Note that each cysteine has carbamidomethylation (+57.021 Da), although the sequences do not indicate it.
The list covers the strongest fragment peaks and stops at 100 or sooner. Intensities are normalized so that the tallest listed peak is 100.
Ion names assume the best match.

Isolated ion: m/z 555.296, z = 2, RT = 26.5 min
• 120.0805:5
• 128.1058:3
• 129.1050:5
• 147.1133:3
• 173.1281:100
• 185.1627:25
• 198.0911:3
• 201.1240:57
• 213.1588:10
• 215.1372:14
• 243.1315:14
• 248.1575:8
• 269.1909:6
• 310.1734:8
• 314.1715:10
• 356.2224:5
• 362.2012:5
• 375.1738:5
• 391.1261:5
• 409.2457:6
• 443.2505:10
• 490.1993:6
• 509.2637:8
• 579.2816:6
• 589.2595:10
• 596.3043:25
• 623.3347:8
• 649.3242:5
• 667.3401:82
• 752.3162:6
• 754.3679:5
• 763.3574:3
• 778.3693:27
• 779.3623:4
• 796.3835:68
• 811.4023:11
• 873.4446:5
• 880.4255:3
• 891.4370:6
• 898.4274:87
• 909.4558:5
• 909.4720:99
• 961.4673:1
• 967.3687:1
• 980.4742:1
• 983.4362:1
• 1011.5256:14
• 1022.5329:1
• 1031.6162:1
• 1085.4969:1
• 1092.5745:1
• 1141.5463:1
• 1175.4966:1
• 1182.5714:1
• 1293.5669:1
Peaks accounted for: y1 +K 147.11, y2 +T 248.16, y3 +N 362.20, y4 +F 509.26, y5 +S 596.30, y6 +A 667.34, y7 +E 796.38, y8 +L 909.47, y9 +I 1022.53, b2 +SI 201.12, b4 +LE 443.25, y5-NH3 579.28, y6-H2O 649.32, y7-H2O 778.37, y7-NH3 779.36, a2 173.13, int. LE-CO 215.14, int. LE 243.13, int. LEA 314.17, Imm-F 120.08
Putative peptide: SILEASFNTK - 0.99
Modifications: none
Elemental formula: C49H80N12O17
Explained intensity: 68%
Bond coverage: 9 of 9
Species: Cicer arietinum
Order taken from the database: none

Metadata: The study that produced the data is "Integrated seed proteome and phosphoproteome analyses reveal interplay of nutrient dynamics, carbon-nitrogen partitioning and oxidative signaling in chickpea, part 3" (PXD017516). This one is from Cicer arietinum. Recorded for this sample: material: seed; extract: TiO2 phosphopeptide enrichment. Enzyme used for proteolysis: trypsin. Data acquired on TripleTOF 6600.